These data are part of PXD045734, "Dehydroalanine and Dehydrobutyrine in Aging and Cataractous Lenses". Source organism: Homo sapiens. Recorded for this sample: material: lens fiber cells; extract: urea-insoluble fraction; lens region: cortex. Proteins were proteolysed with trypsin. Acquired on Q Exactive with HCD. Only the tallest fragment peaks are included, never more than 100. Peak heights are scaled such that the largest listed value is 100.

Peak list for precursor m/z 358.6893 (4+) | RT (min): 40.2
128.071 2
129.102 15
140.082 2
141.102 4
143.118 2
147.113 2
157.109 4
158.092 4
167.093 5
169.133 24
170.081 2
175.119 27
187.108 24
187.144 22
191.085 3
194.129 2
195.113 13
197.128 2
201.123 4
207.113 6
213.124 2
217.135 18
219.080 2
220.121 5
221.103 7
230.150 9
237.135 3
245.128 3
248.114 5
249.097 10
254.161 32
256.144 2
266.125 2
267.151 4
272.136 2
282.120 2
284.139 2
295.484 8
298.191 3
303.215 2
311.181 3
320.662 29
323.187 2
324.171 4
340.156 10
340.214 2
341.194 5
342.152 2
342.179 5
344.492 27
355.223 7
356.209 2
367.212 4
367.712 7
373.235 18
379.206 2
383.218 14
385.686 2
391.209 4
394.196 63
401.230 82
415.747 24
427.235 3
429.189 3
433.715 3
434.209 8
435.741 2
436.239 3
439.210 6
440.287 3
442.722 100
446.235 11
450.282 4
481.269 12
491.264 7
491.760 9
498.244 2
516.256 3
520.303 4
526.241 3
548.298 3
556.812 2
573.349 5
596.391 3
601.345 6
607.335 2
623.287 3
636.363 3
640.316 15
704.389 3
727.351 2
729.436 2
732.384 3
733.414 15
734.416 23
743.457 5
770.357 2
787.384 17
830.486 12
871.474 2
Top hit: RPFFPFH(+57.02)SPSR
Estimated probability: 0.90
Other contenders: -
Modifications: carbamidomethylation on H7; Molecular formula: C68H94N20O15; Theoretical neutral mass: 1430.7208 Da; Precursor error: +5.1 ppm; Backbone bonds with an ion: 7 of 10; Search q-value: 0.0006; Precursor neutral mass: 1430.728 Da; Residues the ladder does not order: R1-P2, S8-S10
What each peak is:
| m/z | ion |
|---|---|
| 157.109 | y_1-H2O |
| 158.092 | y_1-NH3 |
| 175.119 | y_1 |
| 217.135 | PF-CO internal |
| 237.135 | b_2-NH3 |
| 245.128 | PF internal |
| 254.161 | b_2 |
| 282.120 | H(+57.02)S internal |
| 295.484 | y_7+++ |
| 320.662 | y_5++ |
| 341.194 | y_3-H2O |
| 342.179 | y_3-NH3 |
| 373.235 | a_3 |
| 383.218 | b_3-H2O |
| 385.686 | y_6-NH3++ |
| 394.196 | y_6++ |
| 401.230 | b_3 |
| 429.189 | FH(+57.02)S internal |
| 433.715 | y_7-H2O++ |
| 434.209 | y_7-NH3++ |
| 439.210 | PFH(+57.02) internal |
| 442.722 | y_7++ |
| 446.235 | y_4 |
| 516.256 | y_8++ |
| 520.303 | a_4 |
| 526.241 | PFH(+57.02)S internal |
| 548.298 | b_4 |
| 623.287 | y_5-NH3 |
| 640.316 | y_5 |
| 770.357 | y_6-NH3 |
| 787.384 | y_6 |